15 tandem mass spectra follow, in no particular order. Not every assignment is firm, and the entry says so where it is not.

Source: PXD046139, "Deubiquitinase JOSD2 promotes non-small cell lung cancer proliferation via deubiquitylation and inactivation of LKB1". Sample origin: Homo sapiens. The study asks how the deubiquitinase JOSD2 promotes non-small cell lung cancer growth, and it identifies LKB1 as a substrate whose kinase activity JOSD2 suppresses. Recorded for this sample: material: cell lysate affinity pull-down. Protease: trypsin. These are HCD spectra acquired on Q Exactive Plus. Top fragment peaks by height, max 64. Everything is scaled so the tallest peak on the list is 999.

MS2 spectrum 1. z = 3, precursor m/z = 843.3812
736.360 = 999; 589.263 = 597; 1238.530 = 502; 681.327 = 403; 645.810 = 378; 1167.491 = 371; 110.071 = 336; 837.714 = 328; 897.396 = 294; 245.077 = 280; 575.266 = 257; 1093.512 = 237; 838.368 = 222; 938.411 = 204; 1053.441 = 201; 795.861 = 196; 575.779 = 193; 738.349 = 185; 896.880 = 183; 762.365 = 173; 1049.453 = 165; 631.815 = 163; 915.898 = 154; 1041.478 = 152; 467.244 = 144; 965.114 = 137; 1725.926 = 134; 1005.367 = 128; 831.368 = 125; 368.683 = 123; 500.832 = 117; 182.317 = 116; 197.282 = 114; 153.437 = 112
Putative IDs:
1. DEVSHLQSGSHLANN[+0.9840]SDPESTFR | probable
Elemental formula: C104H158N32O42 | Bond coverage: 8 of 22 | Order not fixed by the main ion series: D1-E2, V3-L6, Q7-H11, S16-D17, P18-R23
Matched peaks:
| m/z | ion |
|---|---|
| 110.07 | imm. H |
| 245.08 | b2 |
| 368.68 | y6²⁺ |
| 589.26 | b11²⁺ |
| 645.81 | b12²⁺ |
| 681.33 | b6 |
| 736.36 | y6 |
| 738.35 | b14²⁺ |
| 795.86 | b15²⁺ |
| 837.71 | prec-NH3³⁺ |
| 896.88 | b17²⁺ |
| 915.90 | y17-NH3²⁺ |
| 938.41 | y8 |
| 1053.44 | y9 |
| 1167.49 | y10 |
| 1238.53 | y11 |

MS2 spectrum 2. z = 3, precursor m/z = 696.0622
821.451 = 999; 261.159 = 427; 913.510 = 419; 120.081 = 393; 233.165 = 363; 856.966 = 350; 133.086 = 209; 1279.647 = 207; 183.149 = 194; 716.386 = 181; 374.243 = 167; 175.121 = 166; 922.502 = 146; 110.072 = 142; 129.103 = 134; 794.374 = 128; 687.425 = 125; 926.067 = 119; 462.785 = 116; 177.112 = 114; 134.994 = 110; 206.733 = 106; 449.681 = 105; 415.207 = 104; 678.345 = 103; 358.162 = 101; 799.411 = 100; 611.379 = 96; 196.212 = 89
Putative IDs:
1. LFLAPLPSSDVPLGQQLLR with a sodium ion in place of a proton (+21.982 Da); the site is not settled | uncertain
Matched peaks:
| m/z | ion |
|---|---|
| 120.08 | imm. F |
| 175.12 | y1 |
| 233.17 | a2 |
| 261.16 | b2 |
| 374.24 | b3 |
| 462.79 | y8²⁺ |
| 716.39 | y13²⁺ |
| 821.45 | y15²⁺ |
| 856.97 | y16²⁺ |
| 913.51 | y17²⁺ |

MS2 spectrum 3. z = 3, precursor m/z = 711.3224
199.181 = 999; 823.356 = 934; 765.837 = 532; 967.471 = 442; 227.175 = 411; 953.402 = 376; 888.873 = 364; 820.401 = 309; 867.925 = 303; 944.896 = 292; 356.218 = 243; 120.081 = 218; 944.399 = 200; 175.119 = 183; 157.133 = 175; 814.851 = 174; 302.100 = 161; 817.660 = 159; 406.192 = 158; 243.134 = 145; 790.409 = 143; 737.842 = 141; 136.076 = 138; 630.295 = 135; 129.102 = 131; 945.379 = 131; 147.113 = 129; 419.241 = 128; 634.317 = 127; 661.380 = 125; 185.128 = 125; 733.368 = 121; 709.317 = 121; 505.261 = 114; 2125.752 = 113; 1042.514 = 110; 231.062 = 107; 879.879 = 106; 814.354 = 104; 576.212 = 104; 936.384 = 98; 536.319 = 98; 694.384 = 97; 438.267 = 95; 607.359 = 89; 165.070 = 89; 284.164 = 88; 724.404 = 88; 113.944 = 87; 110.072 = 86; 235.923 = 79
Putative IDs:
1. LIEMN[+0.9840]GGGTGC[+57.0215]NHELEMIR | favoured
2. LIEMNGGGTGC[+57.0215]N[+0.9840]HELEMIR | outside chance
Matched peaks, assuming the first:
| m/z | ion |
|---|---|
| 110.07 | imm. H |
| 175.12 | y1 |
| 199.18 | a2 |
| 227.18 | b2 |
| 243.13 | int(IE) |
| 356.22 | b3 |
| 419.24 | y3 |
| 661.38 | y5 |
| 765.84 | y14²⁺ |
| 790.41 | y6 |
| 814.35 | y15-H2O²⁺ |
| 814.85 | y15-NH3²⁺ |
| 823.36 | y15²⁺ |
| 879.88 | y16-H2O²⁺ |
| 888.87 | y16²⁺ |
| 944.40 | y17-H2O²⁺ |
| 944.90 | y17-NH3²⁺ |
| 953.40 | y17²⁺ |

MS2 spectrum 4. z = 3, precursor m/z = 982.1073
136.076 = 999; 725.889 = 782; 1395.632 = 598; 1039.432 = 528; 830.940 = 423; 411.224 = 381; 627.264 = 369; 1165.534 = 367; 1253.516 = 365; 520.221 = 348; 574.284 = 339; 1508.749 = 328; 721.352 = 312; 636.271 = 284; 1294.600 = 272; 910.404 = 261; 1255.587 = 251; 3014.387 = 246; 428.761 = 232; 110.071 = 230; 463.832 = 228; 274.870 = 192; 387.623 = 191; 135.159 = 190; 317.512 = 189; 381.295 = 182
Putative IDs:
1. HSSADNLANEMTYITETEDVFYTYK with an M+2 precursor | probable
Elemental formula: C129H188N30O47S | Bond coverage: 9 of 24 | Order not fixed by the main ion series: H1-N9, M11-T12, Y13-I14, T17-V20, T23-K25
Matched peaks:
| m/z | ion |
|---|---|
| 110.07 | imm. H |
| 136.08 | imm. Y |
| 411.22 | y3 |
| 520.22 | b10²⁺ |
| 574.28 | y4 |
| 627.26 | b12-H2O²⁺ |
| 636.27 | b12²⁺ |
| 721.35 | y5 |
| 910.40 | b9 |
| 1039.43 | b10 |
| 1165.53 | y9 |
| 1253.52 | b12-H2O |
| 1294.60 | y10 |
| 1395.63 | y11 |

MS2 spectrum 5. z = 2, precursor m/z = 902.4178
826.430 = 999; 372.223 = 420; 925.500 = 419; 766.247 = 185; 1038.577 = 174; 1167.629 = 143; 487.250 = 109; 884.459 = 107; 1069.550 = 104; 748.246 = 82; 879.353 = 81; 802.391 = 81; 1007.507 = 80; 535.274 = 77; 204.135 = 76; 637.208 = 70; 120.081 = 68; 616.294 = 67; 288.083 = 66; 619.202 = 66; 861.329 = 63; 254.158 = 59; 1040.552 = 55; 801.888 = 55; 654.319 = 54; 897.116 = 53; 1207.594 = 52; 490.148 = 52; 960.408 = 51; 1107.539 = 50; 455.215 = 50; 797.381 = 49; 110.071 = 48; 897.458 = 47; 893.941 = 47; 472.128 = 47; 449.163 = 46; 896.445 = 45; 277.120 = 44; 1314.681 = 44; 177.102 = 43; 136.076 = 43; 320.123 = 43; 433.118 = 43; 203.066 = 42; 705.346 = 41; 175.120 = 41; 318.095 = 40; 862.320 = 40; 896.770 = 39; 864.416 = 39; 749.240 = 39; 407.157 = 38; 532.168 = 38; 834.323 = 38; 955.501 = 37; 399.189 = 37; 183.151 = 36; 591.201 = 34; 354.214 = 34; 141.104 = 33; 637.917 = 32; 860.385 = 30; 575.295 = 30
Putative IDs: unknown

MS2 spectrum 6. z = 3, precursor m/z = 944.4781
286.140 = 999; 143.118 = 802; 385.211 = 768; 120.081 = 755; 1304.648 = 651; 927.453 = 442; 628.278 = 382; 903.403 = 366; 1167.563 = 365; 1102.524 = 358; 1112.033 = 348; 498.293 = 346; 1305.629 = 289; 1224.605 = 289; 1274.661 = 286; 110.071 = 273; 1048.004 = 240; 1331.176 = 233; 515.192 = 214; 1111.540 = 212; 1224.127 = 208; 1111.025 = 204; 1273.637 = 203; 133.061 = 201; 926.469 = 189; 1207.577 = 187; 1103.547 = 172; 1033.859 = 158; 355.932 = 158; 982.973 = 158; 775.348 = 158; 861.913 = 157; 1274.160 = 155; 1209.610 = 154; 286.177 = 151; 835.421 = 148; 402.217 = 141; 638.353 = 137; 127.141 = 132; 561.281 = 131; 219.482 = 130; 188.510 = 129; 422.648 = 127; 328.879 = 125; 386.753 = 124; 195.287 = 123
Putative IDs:
1. [+57.0215]-IDVLLQQIEELGSEGKVEEAQGMMK | outside chance
2. ID[+57.0215]VLLQQIEELGSEGKVEEAQGMMK | outside chance
Matched peaks, assuming the first:
| m/z | ion |
|---|---|
| 143.12 | a1 |
| 286.14 | b2 |
| 385.21 | b3 |
| 498.29 | b4 |
| 861.91 | y16²⁺ |
| 982.97 | y18²⁺ |
| 1102.52 | y20-NH3²⁺ |
| 1111.03 | y20²⁺ |
| 1167.56 | y21²⁺ |
| 1207.58 | y11 |
| 1224.13 | y22²⁺ |
| 1273.64 | y23²⁺ |
| 1331.18 | y24²⁺ |

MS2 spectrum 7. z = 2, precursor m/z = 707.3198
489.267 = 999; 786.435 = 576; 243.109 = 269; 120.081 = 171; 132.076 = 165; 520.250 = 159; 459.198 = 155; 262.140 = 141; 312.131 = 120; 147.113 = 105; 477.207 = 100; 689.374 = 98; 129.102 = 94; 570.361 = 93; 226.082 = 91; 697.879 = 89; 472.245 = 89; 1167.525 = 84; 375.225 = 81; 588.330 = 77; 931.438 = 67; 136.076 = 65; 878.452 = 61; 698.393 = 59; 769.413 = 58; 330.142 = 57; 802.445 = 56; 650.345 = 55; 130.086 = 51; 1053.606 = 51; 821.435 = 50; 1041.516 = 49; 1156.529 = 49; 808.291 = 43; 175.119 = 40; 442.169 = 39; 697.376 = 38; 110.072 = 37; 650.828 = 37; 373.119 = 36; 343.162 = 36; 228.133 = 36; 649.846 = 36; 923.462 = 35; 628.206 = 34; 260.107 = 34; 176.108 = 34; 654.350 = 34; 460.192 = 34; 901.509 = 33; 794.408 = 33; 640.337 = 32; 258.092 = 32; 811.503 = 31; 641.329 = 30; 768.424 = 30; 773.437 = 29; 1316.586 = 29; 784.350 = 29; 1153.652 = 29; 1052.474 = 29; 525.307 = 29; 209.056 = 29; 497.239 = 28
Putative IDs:
1. PC[+57.0215]DYGPAPAFYR | favoured
Matched peaks:
| m/z | ion |
|---|---|
| 120.08 | imm. F |
| 136.08 | imm. Y |
| 175.12 | y1 |
| 258.09 | b2 |
| 373.12 | b3 |
| 821.44 | y7 |
| 878.45 | y8 |
| 1041.52 | y9 |
| 1156.53 | y10 |
| 1316.59 | y11 |

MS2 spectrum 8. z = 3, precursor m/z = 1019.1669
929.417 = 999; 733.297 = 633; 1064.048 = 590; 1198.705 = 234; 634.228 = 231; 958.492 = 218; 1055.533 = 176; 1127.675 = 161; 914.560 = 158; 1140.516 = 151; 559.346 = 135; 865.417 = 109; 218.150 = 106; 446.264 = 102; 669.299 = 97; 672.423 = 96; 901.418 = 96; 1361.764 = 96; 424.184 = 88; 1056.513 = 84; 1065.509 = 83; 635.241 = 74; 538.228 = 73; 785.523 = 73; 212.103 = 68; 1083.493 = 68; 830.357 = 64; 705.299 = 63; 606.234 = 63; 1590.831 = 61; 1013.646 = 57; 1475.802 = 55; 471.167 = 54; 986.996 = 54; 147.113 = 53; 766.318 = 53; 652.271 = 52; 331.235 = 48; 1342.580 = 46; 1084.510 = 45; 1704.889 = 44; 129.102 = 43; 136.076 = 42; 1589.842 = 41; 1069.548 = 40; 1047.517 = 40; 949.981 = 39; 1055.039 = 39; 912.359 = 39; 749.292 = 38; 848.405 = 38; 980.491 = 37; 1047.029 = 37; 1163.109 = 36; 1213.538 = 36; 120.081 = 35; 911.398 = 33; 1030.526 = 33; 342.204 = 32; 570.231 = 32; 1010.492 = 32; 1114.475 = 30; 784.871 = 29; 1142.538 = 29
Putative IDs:
1. M[+15.9949]ADHYVPVPGGPNNN[+0.9840]NYANVELILDIAK | uncertain
2. M[+15.9949]ADHYVPVPGGPNN[+0.9840]NNYANVELILDIAK | outside chance
3. M[+15.9949]ADHYVPVPGGPNNNN[+0.9840]YANVELILDIAK | outside chance
4. M[+15.9949]ADHYVPVPGGPN[+0.9840]NNNYANVELILDIAK | outside chance
Matched peaks, assuming the first:
| m/z | ion |
|---|---|
| 129.10 | y1-H2O |
| 136.08 | imm. Y |
| 147.11 | y1 |
| 212.10 | int(PN) |
| 218.15 | y2 |
| 331.24 | y3 |
| 342.20 | int(VEL) |
| 446.26 | y4 |
| 471.17 | b4 |
| 559.35 | y5 |
| 570.23 | b5-CH4SO |
| 606.23 | a5 |
| 634.23 | b5 |
| 669.30 | b6-CH4SO |
| 672.42 | y6 |
| 705.30 | a6 |
| 733.30 | b6 |
| 785.52 | y7 |
| 830.36 | b7 |
| 865.42 | b8-CH4SO |
| 901.42 | a8 |
| 911.40 | b8-H2O |
| 914.56 | y8 |
| 929.42 | b8 |
| 949.98 | y17-NH3²⁺ |
| 958.49 | y17²⁺ |
| 987.00 | y18²⁺ |
| 1055.04 | y20-H2O²⁺ |
| 1055.53 | y20-NH3²⁺ |
| 1064.05 | y20²⁺ |
| 1083.49 | b10 |
| 1127.68 | y10 |
| 1140.52 | b11 |
| 1198.71 | y11 |
| 1361.76 | y12 |
| 1475.80 | y13 |
| 1590.83 | y14 |
| 1704.89 | y15 |

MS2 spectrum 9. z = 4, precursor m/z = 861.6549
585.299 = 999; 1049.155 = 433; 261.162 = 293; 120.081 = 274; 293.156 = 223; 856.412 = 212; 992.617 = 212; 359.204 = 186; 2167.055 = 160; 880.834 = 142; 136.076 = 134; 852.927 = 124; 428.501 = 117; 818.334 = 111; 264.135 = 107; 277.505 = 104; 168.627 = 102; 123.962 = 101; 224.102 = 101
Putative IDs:
1. FLVPDMMDDIC[+57.0215]QEQFLELSYLN[+0.9840]GVPEPSR | uncertain
Matched peaks:
| m/z | ion |
|---|---|
| 120.08 | imm. F |
| 136.08 | imm. Y |
| 261.16 | b2 |
| 293.16 | y5²⁺ |
| 359.20 | y3 |
| 585.30 | y5 |
| 852.93 | y15-NH3²⁺ |
| 856.41 | y8 |

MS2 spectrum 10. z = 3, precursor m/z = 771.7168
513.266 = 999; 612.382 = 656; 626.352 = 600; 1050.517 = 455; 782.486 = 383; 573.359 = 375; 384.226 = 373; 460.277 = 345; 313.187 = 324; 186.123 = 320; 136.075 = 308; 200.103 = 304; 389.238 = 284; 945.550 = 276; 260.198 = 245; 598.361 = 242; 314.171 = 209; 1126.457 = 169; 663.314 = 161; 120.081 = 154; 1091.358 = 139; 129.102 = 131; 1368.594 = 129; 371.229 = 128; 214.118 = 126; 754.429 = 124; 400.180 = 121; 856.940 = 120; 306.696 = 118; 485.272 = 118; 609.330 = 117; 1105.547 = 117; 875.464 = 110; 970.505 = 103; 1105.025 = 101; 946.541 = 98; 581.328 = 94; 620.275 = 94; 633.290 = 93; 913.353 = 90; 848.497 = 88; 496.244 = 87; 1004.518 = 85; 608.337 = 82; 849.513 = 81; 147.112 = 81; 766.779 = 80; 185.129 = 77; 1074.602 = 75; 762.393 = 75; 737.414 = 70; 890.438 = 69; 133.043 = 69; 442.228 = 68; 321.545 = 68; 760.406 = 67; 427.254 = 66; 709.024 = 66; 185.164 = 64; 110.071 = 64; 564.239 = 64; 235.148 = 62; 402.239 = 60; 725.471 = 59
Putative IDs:
1. NVC[+57.0215]QTC[+57.0215]LLDLEYGLPIQVR, carrying a sodium ion in place of a proton (+21.982 Da) at an undetermined site | probable
Matched peaks:
| m/z | ion |
|---|---|
| 133.04 | imm. C(cam) |
| 136.08 | imm. Y |
| 186.12 | a2 |
| 214.12 | b2 |
| 306.70 | y5²⁺ |
| 402.24 | y3 |
| 612.38 | y5 |
| 725.47 | y6 |
| 782.49 | y7 |
| 945.55 | y8 |
| 970.51 | y16²⁺ |
| 1050.52 | y17²⁺ |
| 1074.60 | y9 |
| 1126.46 | b9 |
| 1368.59 | b11 |

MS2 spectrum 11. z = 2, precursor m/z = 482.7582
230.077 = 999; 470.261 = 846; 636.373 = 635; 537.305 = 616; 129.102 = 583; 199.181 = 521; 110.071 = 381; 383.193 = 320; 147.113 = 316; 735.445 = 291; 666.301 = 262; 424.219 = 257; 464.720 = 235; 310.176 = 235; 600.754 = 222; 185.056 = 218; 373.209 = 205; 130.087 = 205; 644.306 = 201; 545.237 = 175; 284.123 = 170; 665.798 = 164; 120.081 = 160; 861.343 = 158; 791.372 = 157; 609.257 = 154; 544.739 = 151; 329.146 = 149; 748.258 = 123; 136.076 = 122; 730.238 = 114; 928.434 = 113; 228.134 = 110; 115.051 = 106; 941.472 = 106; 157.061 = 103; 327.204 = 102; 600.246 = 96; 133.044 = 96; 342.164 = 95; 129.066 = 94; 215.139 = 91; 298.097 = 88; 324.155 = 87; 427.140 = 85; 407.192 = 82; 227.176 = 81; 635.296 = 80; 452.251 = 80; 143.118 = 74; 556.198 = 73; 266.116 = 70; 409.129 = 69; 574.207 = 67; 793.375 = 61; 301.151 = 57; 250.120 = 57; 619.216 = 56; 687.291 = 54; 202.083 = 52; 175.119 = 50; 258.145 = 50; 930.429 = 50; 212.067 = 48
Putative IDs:
1. NN[+0.9840]VVINYK | uncertain
2. N[+0.9840]NVVINYK | uncertain
Matched peaks, assuming the first:
| m/z | ion |
|---|---|
| 129.10 | y1-H2O |
| 130.09 | y1-NH3 |
| 136.08 | imm. Y |
| 147.11 | y1 |
| 202.08 | a2 |
| 212.07 | b2-H2O |
| 230.08 | b2 |
| 301.15 | a3 |
| 310.18 | y2 |
| 327.20 | int(VIN) |
| 329.15 | b3 |
| 407.19 | y3-NH3 |
| 424.22 | y3 |
| 537.31 | y4 |
| 636.37 | y5 |
| 735.45 | y6 |

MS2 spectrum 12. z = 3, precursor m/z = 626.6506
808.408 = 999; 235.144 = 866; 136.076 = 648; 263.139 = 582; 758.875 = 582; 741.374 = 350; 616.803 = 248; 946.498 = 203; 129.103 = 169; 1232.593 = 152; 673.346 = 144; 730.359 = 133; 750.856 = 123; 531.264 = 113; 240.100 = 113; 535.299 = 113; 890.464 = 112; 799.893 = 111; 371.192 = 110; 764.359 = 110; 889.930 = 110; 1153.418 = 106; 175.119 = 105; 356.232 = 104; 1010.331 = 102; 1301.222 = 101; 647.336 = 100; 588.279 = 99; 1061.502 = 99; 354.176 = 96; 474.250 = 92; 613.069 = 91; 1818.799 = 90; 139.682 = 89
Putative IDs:
1. VYVGNLGNN[+0.9840]GNKTELER | probable
Elemental formula: C79H128N24O29 | Bond coverage: 11 of 16 | Order not fixed by the main ion series: G10-K12, T13-E16
Matched peaks:
| m/z | ion |
|---|---|
| 136.08 | imm. Y |
| 175.12 | y1 |
| 235.14 | a2 |
| 263.14 | b2 |
| 531.26 | y9²⁺ |
| 588.28 | y10²⁺ |
| 616.80 | y11²⁺ |
| 647.34 | y5 |
| 673.35 | y12²⁺ |
| 730.36 | y13²⁺ |
| 758.88 | y14²⁺ |
| 799.89 | y15-NH3²⁺ |
| 808.41 | y15²⁺ |
| 889.93 | y16²⁺ |
| 946.50 | y8 |
| 1061.50 | y9 |
| 1232.59 | y11 |

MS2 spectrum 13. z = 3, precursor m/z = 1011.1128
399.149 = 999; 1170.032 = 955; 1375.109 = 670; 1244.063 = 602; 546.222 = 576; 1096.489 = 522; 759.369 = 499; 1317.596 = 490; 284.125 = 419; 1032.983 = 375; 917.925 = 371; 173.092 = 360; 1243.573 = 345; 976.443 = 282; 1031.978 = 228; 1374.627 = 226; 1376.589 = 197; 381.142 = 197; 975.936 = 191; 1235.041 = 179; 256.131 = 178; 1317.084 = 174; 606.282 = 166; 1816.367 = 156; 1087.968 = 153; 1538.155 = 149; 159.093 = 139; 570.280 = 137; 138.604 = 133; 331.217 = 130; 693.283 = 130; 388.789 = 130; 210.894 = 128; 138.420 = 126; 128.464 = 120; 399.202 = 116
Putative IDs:
1. [+26.0157]-EQDFFFELDAMDHLQSFIADC[+57.0215]DRR | uncertain
Matched peaks:
| m/z | ion |
|---|---|
| 256.13 | a2 |
| 284.13 | b2 |
| 331.22 | y2 |
| 381.14 | b3-H2O |
| 399.15 | b3 |
| 546.22 | b4 |
| 606.28 | y4 |
| 693.28 | b5 |
| 759.37 | y12²⁺ |
| 917.93 | y15²⁺ |
| 1031.98 | y17²⁺ |
| 1087.97 | y18-NH3²⁺ |
| 1096.49 | y18²⁺ |
| 1170.03 | y19²⁺ |
| 1235.04 | y20-NH3²⁺ |
| 1243.57 | y20²⁺ |
| 1244.06 | y20²⁺ 13C |
| 1317.08 | y21²⁺ |
| 1317.60 | y21²⁺ 13C |
| 1374.63 | y22²⁺ |

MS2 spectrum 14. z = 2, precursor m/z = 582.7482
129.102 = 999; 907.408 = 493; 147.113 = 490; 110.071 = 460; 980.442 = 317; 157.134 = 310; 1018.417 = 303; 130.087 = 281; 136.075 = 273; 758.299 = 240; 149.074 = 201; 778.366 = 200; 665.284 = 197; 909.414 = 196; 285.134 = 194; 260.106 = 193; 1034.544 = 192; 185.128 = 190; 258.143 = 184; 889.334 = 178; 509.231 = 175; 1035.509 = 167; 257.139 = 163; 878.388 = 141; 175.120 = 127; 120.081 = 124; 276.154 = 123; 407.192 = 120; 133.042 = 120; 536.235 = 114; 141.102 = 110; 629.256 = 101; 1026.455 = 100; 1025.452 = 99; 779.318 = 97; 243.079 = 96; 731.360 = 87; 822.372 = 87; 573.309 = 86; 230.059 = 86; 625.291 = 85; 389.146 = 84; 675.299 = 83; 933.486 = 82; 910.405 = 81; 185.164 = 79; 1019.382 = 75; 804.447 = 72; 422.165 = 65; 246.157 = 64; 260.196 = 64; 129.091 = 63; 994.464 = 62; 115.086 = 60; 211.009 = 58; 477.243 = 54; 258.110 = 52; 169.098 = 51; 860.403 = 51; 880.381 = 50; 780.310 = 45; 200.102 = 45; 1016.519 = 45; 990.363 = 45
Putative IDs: not identified

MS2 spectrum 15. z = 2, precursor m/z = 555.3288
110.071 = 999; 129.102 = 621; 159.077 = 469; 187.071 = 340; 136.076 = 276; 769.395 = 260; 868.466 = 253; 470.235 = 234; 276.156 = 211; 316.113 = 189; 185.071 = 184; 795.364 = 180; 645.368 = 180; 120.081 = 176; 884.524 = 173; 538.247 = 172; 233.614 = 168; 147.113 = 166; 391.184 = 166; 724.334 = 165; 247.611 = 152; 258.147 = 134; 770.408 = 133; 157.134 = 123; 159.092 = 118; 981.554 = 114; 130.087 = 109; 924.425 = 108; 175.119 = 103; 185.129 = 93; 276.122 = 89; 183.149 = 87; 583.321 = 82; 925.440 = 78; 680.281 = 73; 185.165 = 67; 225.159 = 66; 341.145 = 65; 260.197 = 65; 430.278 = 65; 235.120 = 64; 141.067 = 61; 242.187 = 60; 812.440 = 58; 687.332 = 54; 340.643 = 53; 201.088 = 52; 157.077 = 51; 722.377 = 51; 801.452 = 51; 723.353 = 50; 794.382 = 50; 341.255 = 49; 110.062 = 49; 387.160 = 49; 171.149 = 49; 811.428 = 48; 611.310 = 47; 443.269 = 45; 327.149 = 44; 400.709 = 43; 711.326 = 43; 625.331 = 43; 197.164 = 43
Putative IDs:
1. KLVWIPS[-18.0106]ER | uncertain
2. KLVWIPSE[-18.0106]R | uncertain
Matched peaks, assuming the first:
| m/z | ion |
|---|---|
| 159.09 | imm. W |
| 175.12 | y1 |
| 225.16 | b2-NH3 |
| 242.19 | b2 |
| 341.26 | b3 |
| 470.24 | y4 |
| 583.32 | y5 |
| 769.40 | y6 |
| 868.47 | y7 |
| 981.55 | y8 |